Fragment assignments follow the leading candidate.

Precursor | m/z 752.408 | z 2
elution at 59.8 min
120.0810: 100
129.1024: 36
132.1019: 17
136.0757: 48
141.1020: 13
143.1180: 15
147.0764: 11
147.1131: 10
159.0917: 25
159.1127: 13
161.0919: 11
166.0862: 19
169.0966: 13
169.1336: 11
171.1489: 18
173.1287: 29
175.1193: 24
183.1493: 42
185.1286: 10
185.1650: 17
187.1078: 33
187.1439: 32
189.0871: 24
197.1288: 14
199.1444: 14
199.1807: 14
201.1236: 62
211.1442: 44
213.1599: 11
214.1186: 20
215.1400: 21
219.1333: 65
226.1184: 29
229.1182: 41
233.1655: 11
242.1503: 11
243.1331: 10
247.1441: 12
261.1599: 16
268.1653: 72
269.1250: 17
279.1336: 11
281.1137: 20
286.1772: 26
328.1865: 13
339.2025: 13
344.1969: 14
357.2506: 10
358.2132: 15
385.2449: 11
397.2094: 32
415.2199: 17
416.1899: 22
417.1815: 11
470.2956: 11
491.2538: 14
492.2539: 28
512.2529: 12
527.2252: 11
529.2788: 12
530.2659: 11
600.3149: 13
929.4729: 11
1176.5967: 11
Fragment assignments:
m/z 132.1019: y1
m/z 219.1333: y2
m/z 187.1078: b2
m/z 286.1772: b3
m/z 385.2449: b4
m/z 929.4729: b9
m/z 201.1236: y2-H2O
m/z 169.0966: b2-H2O
m/z 268.1653: b3-H2O
m/z 159.1127: a2
m/z 357.2506: a4
m/z 269.1250: int. PGN
m/z 328.1865: int. VVE
m/z 415.2199: int. SVVE
m/z 416.1899: int. PGNF
m/z 529.2788: int. PGNFI
m/z 600.3149: int. PGNFIA
m/z 120.0810: Imm-F
Best candidate: VSVVEPGNFIAATSL
Match confidence: likely
Precursor neutral mass: 1502.801 Da

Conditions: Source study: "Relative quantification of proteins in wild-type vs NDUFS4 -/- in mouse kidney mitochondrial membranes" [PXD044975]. Sample source (organism): Mus musculus. Sample details: material: kidney mitochondrial membranes; genotype: Ndufs4 knockout (-/-); health: Leigh syndrome model; time: age 4-5 weeks. Enzyme used for proteolysis: trypsin. Instrument: Q Exactive HF, HCD.